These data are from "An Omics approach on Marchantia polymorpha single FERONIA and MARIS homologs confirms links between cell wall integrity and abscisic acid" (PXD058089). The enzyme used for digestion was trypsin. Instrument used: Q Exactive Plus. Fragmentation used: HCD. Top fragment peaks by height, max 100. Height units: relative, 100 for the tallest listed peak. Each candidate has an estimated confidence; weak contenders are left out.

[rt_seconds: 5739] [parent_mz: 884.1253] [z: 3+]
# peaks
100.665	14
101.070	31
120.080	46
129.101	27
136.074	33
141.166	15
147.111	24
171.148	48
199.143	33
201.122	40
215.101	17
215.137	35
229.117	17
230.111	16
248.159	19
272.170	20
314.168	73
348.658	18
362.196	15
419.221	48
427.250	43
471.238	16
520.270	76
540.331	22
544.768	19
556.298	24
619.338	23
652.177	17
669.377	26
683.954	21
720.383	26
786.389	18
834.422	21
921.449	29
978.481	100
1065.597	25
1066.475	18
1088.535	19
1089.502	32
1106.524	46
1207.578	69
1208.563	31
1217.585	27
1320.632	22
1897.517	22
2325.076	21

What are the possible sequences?
* VVDILESFQEGLLTQGSNTVTGNTK - 99%

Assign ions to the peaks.
147.11 [y1]; 248.16 [y2]; 362.20 [y3]; 419.22 [y4]; 520.27 [y5]; 619.34 [y6]; 720.38 [y7]; 834.42 [y8]; 921.45 [y9]; 978.48 [y10]; 1106.52 [y11]; 1207.58 [y12]; 199.14 [b2]; 314.17 [b3]; 427.25 [b4]; 540.33 [b5]; 669.38 [b6]; 1217.59 [b11]; 129.10 [y1-H2O]; 1088.54 [y11-H2O]; 1089.50 [y11-NH3]; 544.77 [y11-H2O++]; 171.15 [a2]; 201.12 [internal TV]; 215.10 [internal VD]; 215.14 [internal LT]; 229.12 [internal DI]; 230.11 [internal TQ]; 471.24 [internal DILE]; 101.07 [immonium Q]; 120.08 [immonium F]

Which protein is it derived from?
1-alkyl-2-acetylglycerophosphocholine esterase (AXG93_4689s1260, A0A176WKR8), residues 208 to 232.